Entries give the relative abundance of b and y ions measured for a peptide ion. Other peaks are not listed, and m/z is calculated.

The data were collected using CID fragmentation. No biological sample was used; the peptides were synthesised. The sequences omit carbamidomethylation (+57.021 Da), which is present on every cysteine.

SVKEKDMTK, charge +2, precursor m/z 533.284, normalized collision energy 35
"187.108","4" "b2"
"248.160","6" "y2"
"315.203","3" "b3"
"376.186","2" "y6^2"
"379.201","38" "y3"
"409.707","2" "b7^2"
"440.234","100" "y7^2"
"444.245","15" "b4"
"460.231","3" "b8^2"
"489.768","11" "y8^2"
"494.228","18" "y4"
"572.340","9" "b5"
"622.323","18" "y5"
"687.367","22" "b6"
"751.365","42" "y6"
"818.408","6" "b7"
"879.460","28" "y7"
"919.455","15" "b8"

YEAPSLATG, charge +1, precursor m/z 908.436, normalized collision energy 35
"293.113","1" "b2"
"361.208","1" "y4"
"364.150","6" "b3"
"461.203","3" "b4"
"545.293","97" "y6"
"548.235","7" "b5"
"616.330","50" "y7"
"661.319","61" "b6"
"732.356","100" "b7"
"745.373","6" "y8"
"833.404","58" "b8"

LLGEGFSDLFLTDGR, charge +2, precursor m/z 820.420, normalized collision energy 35
"232.140","6" "y2"
"284.197","3" "b3"
"347.167","14" "y3"
"413.239","9" "b4"
"448.215","44" "y4"
"470.261","2" "b5"
"561.299","62" "y5"
"614.304","4" "y11^2"
"617.329","13" "b6"
"678.825","4" "y12^2"
"704.361","5" "b7"
"707.336","78" "y13^2"
"708.367","74" "y6"
"763.878","24" "y14^2"
"932.472","18" "b9"
"936.479","32" "y8"
"1023.511","100" "y9"
"1079.541","21" "b10"
"1170.579","27" "y10"
"1192.625","19" "b11"
"1227.600","63" "y11"
"1293.672","6" "b12"
"1356.643","7" "y12"
"1408.699","11" "b13"
"1413.664","34" "y13"

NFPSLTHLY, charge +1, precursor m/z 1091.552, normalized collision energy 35
"432.224","13" "y3"
"533.272","10" "y4"
"646.356","4" "y5"
"660.335","3" "b6"
"733.388","2" "y6"
"797.394","27" "b7"
"830.441","69" "y7"
"910.478","100" "b8"
"977.509","10" "y8"

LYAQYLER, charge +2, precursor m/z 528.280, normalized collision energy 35
"175.119","2" "y1"
"277.155","33" "b2"
"304.162","9" "y2"
"348.192","9" "b3"
"390.206","4" "y6^2"
"417.246","11" "y3"
"471.738","7" "y7^2"
"476.250","7" "b4"
"580.309","22" "y4"
"639.314","4" "b5"
"708.367","21" "y5"
"752.398","5" "b6"
"779.405","100" "y6"
"881.440","3" "b7"
"942.468","6" "y7"

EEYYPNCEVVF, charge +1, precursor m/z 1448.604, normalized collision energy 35
"653.296","2" "y5"
"682.272","7" "b5"
"796.315","3" "b6"
"864.392","67" "y7"
"956.345","5" "b7"
"1027.455","26" "y8"
"1085.388","11" "b8"
"1184.456","46" "b9"
"1190.519","11" "y9"
"1283.525","100" "b10"

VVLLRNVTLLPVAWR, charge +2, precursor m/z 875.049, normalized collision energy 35
"312.228","6" "b3"
"361.198","4" "y2"
"397.766","3" "b7^2"
"425.312","3" "b4"
"427.766","2" "y7^2"
"432.235","8" "y3"
"504.832","2" "b9^2"
"527.824","3" "y9^2"
"531.304","3" "y4"
"561.374","2" "b10^2"
"581.413","16" "b5"
"584.846","1" "y10^2"
"609.900","2" "b11^2"
"628.357","66" "y5"
"659.434","3" "b12^2"
"662.896","10" "y11^2"
"695.456","12" "b6"
"719.438","11" "y12^2"
"741.441","31" "y6"
"775.980","10" "y13^2"
"787.993","5" "b14^2"
"794.525","9" "b7"
"825.514","5" "y14^2"
"854.525","26" "y7"
"895.572","7" "b8"
"955.572","58" "y8"
"1008.656","31" "b9"
"1054.641","31" "y9"
"1121.740","100" "b10"
"1168.684","74" "y10"
"1218.793","1" "b11"
"1317.862","25" "b12"
"1388.899","26" "b13"
"1574.978","24" "b14"

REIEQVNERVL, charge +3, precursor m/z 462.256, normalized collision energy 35
"132.102","2" "y1"
"231.170","3" "y2"
"258.661","2" "y4^2"
"264.642","3" "b4^2"
"286.151","2" "b2"
"315.682","34" "y5^2"
"328.672","30" "b5^2"
"365.216","25" "y6^2"
"378.206","64" "b6^2"
"387.271","12" "y3"
"399.235","9" "b3"
"429.246","7" "y7^2"
"435.227","17" "b7^2"
"499.749","11" "b8^2"
"516.314","25" "y4"
"528.278","16" "b4"
"577.799","9" "b9^2"
"614.830","6" "y10^2"
"627.333","78" "b10^2"
"630.357","100" "y5"
"656.336","69" "b5"
"729.425","13" "y6"
"755.405","13" "b6"

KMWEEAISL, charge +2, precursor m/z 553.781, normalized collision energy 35
"219.134","47" "y2"
"260.143","2" "b2"
"332.218","5" "y3"
"403.255","4" "y4"
"444.718","4" "b7^2"
"446.222","4" "b3"
"488.234","27" "b8^2"
"532.298","7" "y5"
"575.265","5" "b4"
"661.340","3" "y6"
"704.307","7" "b5"
"775.344","14" "b6"
"847.420","6" "y7"
"888.428","100" "b7"
"975.460","20" "b8"

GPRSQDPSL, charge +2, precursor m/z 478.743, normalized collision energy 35
"219.134","8" "y2"
"311.183","4" "b3"
"316.187","65" "y3"
"369.680","11" "b7^2"
"398.215","1" "b4"
"413.196","97" "b8^2"
"431.214","9" "y4"
"526.273","13" "b5"
"641.300","100" "b6"
"646.304","3" "y6"
"738.353","7" "b7"
"825.385","8" "b8"

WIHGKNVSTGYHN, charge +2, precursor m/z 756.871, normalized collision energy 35
"270.120","4" "y2"
"433.183","2" "y3"
"437.230","10" "b3"
"490.204","4" "y4"
"494.251","1" "b4"
"538.760","2" "y10^2"
"591.252","100" "y5"
"607.289","56" "y11^2"
"622.346","5" "b5"
"663.831","5" "y12^2"
"678.284","10" "y6"
"690.844","39" "b12^2"
"777.353","2" "y7"
"835.457","7" "b7"
"891.396","9" "y8"
"922.489","2" "b8"
"1019.490","4" "y9"
"1023.537","2" "b9"
"1076.512","16" "y10"
"1080.558","1" "b10"
"1213.571","6" "y11"
"1243.622","10" "b11"

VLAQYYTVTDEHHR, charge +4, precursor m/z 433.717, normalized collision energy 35
"213.160","24" "b2"
"289.643","13" "y4^2"
"298.479","3" "y7^3"
"332.162","10" "y8^3"
"386.516","6" "y9^3"
"397.681","13" "y6^2"
"412.255","6" "b4"
"447.215","16" "y7^2"
"497.739","100" "y8^2"
"507.236","6" "y12^3"
"575.319","24" "b5"
"579.270","10" "y9^2"
"660.802","2" "y10^2"
"738.382","3" "b6"

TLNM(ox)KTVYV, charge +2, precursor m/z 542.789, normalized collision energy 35
"215.139","13" "b2"
"281.150","70" "y2"
"329.182","3" "b3"
"380.218","5" "y3"
"402.718","5" "b7^2"
"435.723","46" "y7^2"
"476.217","31" "b4"
"481.266","2" "y4"
"484.250","77" "b8^2"
"492.265","13" "y8^2"
"604.312","4" "b5"
"609.361","8" "y5"
"705.360","7" "b6"
"756.396","6" "y6"
"804.428","100" "b7"
"870.439","56" "y7"
"967.492","22" "b8"